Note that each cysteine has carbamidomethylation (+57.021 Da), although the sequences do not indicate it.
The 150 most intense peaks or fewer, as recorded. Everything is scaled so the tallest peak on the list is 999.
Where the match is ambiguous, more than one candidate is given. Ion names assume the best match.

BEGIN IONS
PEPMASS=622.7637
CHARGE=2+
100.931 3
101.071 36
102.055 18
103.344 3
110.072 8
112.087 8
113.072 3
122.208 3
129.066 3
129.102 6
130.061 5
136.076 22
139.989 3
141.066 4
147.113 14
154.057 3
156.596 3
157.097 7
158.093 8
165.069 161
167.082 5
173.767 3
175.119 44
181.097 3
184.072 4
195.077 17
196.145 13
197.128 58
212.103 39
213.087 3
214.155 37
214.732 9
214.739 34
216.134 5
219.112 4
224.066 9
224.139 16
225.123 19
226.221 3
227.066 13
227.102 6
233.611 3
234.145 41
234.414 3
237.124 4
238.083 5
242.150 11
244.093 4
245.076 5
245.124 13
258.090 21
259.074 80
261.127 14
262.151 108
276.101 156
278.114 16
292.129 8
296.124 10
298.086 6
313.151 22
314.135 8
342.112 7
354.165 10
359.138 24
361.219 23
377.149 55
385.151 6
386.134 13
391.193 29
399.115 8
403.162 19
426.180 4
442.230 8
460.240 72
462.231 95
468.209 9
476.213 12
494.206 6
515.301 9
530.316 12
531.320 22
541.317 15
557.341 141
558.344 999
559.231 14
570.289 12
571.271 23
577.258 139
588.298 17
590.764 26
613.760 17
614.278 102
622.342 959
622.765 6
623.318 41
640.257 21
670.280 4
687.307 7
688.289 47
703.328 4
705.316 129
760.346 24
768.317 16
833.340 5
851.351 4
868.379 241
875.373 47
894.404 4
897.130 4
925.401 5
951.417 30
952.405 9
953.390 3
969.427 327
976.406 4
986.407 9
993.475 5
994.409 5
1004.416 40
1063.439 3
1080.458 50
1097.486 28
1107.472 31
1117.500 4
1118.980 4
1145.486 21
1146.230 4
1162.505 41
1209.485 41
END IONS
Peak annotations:
mz,ion
101.071,immonium Q
102.055,immonium E
112.087,immonium R-NH3
136.076,immonium Y
158.093,y1-NH3
175.119,y1
212.103,b2-CH4SO
244.093,int QD
245.124,y2-NH3
258.090,b2-H2O
259.074,b2-NH3
262.151,y2
276.101,b2
292.129,int YQ
313.151,b3-CH4SO
359.138,b3-H2O
377.149,b3
391.193,y3
426.180,y7-NH3++
462.231,y4
476.213,y8-H2O++
577.258,y5
590.764,p-CH4SO++
613.760,p-H2O++
622.765,p++
687.307,y6-H2O
688.289,y6-NH3
705.316,y6
851.351,y7-NH3
868.379,y7
951.417,y8-H2O
952.405,y8-NH3
969.427,y8
1080.458,y9-NH3
1097.486,y9
ID: M(+15.99)QTYQDAESR (0.99)
PTMs: oxidation on M1; Elemental formula: C49H77N15O21S; Monoisotopic mass: 1243.5139 Da; Mass error: -0.9 ppm; Matched intensity: 35%; Cleavages seen: 9 of 9; Protein's organism: Homo sapiens; Order not fixed by the main ion series: none

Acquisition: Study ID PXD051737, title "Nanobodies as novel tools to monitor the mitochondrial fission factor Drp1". This one is from Homo sapiens. The sample: strain: U2OS; material: cell lysate pull-down (bound fraction); extract: nanotrap immunoprecipitation. The peptides result from digestion with trypsin. Acquisition was done on Q Exactive HF. Multiply charged fragments may be listed at their singly charged m/z, since the data were charge-deconvoluted.